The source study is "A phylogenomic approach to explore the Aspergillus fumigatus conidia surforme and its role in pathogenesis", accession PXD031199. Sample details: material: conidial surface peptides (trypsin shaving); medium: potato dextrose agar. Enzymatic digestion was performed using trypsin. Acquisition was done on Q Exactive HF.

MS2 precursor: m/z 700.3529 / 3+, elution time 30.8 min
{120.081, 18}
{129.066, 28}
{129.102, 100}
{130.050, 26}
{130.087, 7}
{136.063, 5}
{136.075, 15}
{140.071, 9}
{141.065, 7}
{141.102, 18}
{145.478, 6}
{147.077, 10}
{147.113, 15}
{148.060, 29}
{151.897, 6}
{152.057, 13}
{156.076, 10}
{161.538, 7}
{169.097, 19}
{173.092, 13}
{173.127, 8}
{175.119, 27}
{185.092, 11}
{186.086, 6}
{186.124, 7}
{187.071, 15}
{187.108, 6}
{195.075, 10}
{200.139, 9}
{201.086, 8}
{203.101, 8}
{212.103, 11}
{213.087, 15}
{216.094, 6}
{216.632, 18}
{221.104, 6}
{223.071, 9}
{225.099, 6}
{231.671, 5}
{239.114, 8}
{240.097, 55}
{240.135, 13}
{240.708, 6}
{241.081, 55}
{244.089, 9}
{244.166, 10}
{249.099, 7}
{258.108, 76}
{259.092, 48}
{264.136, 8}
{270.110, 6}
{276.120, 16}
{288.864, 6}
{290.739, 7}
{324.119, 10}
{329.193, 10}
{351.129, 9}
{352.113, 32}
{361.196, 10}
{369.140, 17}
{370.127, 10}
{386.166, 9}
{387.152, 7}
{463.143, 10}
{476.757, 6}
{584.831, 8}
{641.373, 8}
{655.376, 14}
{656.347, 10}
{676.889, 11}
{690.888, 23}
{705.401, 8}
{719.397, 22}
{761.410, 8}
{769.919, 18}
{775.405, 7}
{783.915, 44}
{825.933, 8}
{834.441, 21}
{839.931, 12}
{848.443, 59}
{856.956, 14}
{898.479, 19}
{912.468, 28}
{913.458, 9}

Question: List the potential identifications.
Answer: QERIEAKRNALAGEEQQE
Probability correct: 99%

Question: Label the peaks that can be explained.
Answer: y1 (148.060) | y2 (276.120) | b2 (258.108) | b5 (656.347) | b11++ (655.376) | b12++ (690.888) | b13++ (719.397) | b14++ (783.915) | b15++ (848.443) | b16++ (912.468) | y1-H2O (130.050) | y2-NH3 (259.092) | y3-H2O (386.166) | y3-NH3 (387.152) | b2-H2O (240.097) | b2-NH3 (241.081) | b14-NH3++ (775.405) | b15-NH3++ (839.931)

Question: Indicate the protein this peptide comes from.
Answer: Ribosomal protein L19 (IFM53868_04376, A0ABQ1ANE6, Aspergillus udagawae), residues 2865 to 2882; the same sequence is also encoded elsewhere (other genes: 6).

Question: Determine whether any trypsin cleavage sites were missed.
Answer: Uncut after R3, K7 and R8; total 3.

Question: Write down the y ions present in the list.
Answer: y1 and y2.

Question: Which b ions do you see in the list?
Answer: b2, b5, b11, b12, b13, b14, b15 and b16.